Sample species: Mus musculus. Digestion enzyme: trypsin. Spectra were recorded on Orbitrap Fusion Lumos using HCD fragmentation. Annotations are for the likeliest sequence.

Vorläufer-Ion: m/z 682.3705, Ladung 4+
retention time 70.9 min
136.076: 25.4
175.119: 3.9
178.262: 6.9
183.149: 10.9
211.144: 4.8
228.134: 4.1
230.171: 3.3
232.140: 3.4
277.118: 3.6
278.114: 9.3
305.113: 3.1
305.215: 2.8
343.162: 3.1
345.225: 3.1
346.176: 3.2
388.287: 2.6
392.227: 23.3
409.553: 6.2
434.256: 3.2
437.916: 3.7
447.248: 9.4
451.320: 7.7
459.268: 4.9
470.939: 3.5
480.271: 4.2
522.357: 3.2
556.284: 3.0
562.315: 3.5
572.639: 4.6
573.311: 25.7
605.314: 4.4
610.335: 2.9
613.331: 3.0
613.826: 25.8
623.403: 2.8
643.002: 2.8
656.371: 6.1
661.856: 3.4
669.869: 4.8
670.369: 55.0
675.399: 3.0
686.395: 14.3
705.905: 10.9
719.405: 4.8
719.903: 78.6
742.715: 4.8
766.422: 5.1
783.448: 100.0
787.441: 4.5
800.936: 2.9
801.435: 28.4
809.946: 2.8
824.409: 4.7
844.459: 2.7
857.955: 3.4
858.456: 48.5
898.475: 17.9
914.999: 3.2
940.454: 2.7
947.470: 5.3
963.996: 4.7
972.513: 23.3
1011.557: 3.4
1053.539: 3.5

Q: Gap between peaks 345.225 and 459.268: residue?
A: Measured gap 114.043 versus residue mass 114.043: a match to asparagine (N).

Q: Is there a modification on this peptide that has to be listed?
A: Yes, list a TMTpro tag on the N-terminus.

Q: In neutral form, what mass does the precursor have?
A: Evaluating 4 × (m/z − 1.00728) gives 2725.453 Da.

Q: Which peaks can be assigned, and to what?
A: 136.076: Imm-Y, 175.119: y1, 183.149: PL-CO internal, 211.144: PL internal, 228.134: NL internal, 232.140: y2, 278.114: YN internal, 305.215: whole tag, 343.162: NLD internal, 345.225: y3, 392.227: y7²⁺, 409.553: b8³⁺, 434.256: b1, 447.248: b9³⁺, 459.268: y4, 480.271: b10³⁺, 556.284: y5-NH3, 562.315: b3, 572.639: b12³⁺, 573.311: y5, 605.314: b8-NH3²⁺, 610.335: b13³⁺, 613.826: b8²⁺, 661.856: b9-NH3²⁺, 670.369: b9²⁺, 675.399: b4, 686.395: y6, 719.903: b10²⁺, 766.422: y7-NH3, 783.448: y7, 801.435: b11²⁺, 858.456: b12²⁺, 898.475: y8, 914.999: b13²⁺, 963.996: b14-NH3²⁺, 972.513: b14²⁺, 1011.557: y9

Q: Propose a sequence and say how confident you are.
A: [TMTpro]-EGAIHREELVYNLDPLNNLGR 0.99

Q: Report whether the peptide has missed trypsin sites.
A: Missed sites: 1, after R6.

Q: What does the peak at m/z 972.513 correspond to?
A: m/z 972.513 corresponds to b14²⁺, i.e. the first 14 residues (EGAIHREELVYNLD), charge 2+.